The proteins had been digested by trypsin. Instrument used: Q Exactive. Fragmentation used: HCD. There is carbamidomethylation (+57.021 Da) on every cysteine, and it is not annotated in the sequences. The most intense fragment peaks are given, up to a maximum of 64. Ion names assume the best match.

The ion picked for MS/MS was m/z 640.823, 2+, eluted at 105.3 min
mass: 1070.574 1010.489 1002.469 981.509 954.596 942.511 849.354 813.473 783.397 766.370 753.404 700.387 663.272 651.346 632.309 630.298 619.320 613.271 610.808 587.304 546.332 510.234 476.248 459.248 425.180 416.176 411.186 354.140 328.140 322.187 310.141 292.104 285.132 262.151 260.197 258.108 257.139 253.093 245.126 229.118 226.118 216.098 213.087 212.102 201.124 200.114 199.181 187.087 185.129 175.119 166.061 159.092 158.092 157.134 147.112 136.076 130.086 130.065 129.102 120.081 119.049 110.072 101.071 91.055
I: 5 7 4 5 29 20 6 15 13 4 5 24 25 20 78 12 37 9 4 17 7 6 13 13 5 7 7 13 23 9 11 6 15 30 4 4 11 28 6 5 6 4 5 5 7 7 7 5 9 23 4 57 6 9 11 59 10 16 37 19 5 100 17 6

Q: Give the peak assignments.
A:
imm F	120.08
y1-NH3	158.09
y1	175.12
b1	200.11
y2-NH3	245.13
y2	262.15
b5-NH3	613.27
b5	630.30
parent-NH3^2	632.31
y5	651.35
y6	766.37
b8-NH3	1002.47
y8	1010.49

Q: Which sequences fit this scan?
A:
- [+43.0058]-RAPFDLFESR - fairly high

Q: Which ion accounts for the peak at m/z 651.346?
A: m/z 651.346 corresponds to y5, i.e. the last 5 residues (LFESR), charge 1+.

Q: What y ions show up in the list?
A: y1, y2, y5, y6 and y8.